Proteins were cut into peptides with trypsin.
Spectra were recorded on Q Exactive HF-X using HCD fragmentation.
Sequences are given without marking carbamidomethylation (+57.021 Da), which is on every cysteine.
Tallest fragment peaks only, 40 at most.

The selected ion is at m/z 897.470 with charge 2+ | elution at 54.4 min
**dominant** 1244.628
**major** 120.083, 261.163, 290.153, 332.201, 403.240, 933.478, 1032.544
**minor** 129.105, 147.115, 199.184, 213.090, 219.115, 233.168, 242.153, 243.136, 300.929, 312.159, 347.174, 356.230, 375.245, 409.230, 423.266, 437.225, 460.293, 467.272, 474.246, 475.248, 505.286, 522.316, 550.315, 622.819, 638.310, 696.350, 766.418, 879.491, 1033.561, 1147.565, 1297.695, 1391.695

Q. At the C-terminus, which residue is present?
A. It is arginine (R).

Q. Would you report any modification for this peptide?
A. None to report.

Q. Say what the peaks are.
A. 120.083 immonium F, 213.090 int. PD, 219.115 int. FA, 233.168 a2, 261.163 b2, 290.153 int. FAA, 312.159 int. PDV, 332.201 b3, 375.245 a4, 403.240 b4, 437.225 int. FAAF, 460.293 y4, 522.316 a5, 550.315 b5, 622.819 y12²⁺, 696.350 y13²⁺, 933.478 y9, 1032.544 y10, 1147.565 y11, 1244.628 y12, 1391.695 y13

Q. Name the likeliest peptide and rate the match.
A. IFAAFPDVPSSSDIATR [99%]

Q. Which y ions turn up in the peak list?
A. y4, y9, y10, y11, y12 and y13.

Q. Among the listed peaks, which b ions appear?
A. b2, b3, b4 and b5.

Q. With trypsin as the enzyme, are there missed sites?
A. No missed cleavages.